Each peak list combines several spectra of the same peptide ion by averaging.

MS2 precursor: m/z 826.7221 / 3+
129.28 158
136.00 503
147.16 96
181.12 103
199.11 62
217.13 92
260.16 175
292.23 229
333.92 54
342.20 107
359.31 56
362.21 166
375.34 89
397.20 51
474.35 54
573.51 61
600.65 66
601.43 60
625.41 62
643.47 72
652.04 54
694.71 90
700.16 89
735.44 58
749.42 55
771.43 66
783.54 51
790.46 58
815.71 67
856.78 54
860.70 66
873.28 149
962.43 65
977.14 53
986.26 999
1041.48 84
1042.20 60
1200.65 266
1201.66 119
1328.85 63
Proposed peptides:
- DTYQPEDATEKPNEATDVVDLK | firm, 99%
Molecular formula: C105H164N26O43 | Monoisotopic mass: 2477.1446 Da | Share of listed intensity explained: 73% | Cleavages seen: 13 of 21 | Order taken from the database: D1-T2, Y3-Q4, A8-E10, P12-E14, A15-D17
Fragment ions: [(129.28, "y1-H2O"), (136.00, "imm(Y)"), (147.16, "y1"), (199.11, "b2-H2O"), (217.13, "b2"), (260.16, "y2"), (362.21, "b3-H2O"), (375.34, "y3"), (474.35, "y4"), (573.51, "y5"), (600.65, "y11 2+"), (625.41, "y17 3+"), (694.71, "y19-H2O 3+ or y19-NH3 3+"), (815.71, "y15 2+"), (860.70, "y8"), (873.28, "y16 2+"), (977.14, "y18-H2O 2+"), (986.26, "y18 2+"), (1041.48, "y19-H2O 2+ or y19-NH3 2+"), (1200.65, "y11"), (1201.66, "y11 isotope"), (1328.85, "y12")]

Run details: The sample is from Zea mays. The spectra were recorded with HCD fragmentation. Low-resolution MS/MS; allow 0.5 m/z on fragment masses.